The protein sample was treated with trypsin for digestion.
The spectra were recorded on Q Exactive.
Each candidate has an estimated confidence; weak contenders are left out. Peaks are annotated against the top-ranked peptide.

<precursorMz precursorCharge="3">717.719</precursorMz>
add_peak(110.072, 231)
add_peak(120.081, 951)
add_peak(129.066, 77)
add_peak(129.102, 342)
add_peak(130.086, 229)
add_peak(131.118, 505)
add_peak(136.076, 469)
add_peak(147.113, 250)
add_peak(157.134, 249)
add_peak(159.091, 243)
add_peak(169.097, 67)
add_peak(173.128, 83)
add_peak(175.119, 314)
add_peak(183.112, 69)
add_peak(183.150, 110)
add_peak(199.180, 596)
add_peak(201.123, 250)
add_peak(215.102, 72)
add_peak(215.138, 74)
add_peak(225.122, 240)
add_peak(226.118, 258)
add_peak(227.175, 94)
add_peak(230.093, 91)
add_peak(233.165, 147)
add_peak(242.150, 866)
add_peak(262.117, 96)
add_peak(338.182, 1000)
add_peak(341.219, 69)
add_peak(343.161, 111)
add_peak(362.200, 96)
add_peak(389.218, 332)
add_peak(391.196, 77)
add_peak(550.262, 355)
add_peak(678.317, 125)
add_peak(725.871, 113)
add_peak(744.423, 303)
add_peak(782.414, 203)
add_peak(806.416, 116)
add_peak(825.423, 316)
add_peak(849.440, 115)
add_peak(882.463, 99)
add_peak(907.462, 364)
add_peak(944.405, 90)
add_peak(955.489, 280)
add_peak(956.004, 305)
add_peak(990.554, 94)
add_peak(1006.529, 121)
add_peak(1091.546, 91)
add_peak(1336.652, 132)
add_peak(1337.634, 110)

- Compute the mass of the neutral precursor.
  2150.135 Da, obtained as 3 × (m/z − 1.00728).

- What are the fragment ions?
  175.119 [y1], 338.182 [y2], 550.262 [y4], 678.317 [y5], 806.416 [y6], 907.462 [y7], 1006.529 [y8], 1336.652 [y11], 825.423 [y14^2], 242.150 [b2], 389.218 [b3], 225.122 [b2-NH3], 173.128 [LS-CO internal], 183.112 [LS-H2O internal], 199.180 [LL-CO internal], 201.123 [LS internal], 226.118 [QP internal], 227.175 [LL internal], 343.161 [LDN internal], 120.081 [immonium F], 136.076 [immonium Y]

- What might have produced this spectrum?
  LQFLSLLDNTVTKQPDYR - near certain, 99%